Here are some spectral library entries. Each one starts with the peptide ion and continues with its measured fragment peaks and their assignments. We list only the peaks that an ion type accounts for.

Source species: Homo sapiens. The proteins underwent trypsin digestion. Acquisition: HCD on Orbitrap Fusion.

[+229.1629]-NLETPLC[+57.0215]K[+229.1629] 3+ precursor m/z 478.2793
102.055 5 Imm-E
133.043 5 Imm-C(cam)
183.149 17 int PL-CO
211.144 6 int PL
230.170 18 intact tag
268.657 4 y2(2+)
344.214 13 b1
373.725 15 y4(2+)
376.275 55 y1
429.302 8 a2
457.297 26 b2
519.280 2 y2-NH3
536.306 100 y2
558.344 7 a3
586.339 55 b3
649.391 29 y3
659.392 9 a4
669.377 27 b4-H2O
687.387 55 b4
746.444 20 y4
869.529 2 a6
897.527 3 b6
Assignment confidence: 99%

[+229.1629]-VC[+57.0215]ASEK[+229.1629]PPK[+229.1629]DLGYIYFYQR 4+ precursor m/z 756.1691
136.076 26 Imm-Y
175.119 45 y1
230.170 53 intact tag
286.150 10 y2-NH3
301.243 10 a1
329.238 14 b1
567.323 47 b6(2+)
600.681 100 b10(3+)
613.308 15 y4
638.377 11 b11(3+)
638.710 15 b11(3+)+i
657.386 23 b12(3+)
711.738 45 b13(3+)
749.432 69 b14(3+)
751.665 23 prec-H2O(4+)
751.918 32 prec-NH3(4+)
752.168 45 prec-NH3(4+)+i
776.376 48 b5
792.444 10 y15(3+)
803.786 42 b15(3+)
804.122 71 b15(3+)+i
821.449 12 y16(3+)
852.807 31 b16(3+)
889.456 13 y6
896.483 19 y12(2+)
898.478 29 y18(3+)
898.813 60 y18(3+)+i
907.160 14 b17(3+)
945.009 51 y13(2+)
945.512 70 y13(2+)+i
949.847 27 b18(3+)
1109.537 21 y8
1123.646 10 b14(2+)
1222.623 75 y9
Assignment confidence: 99%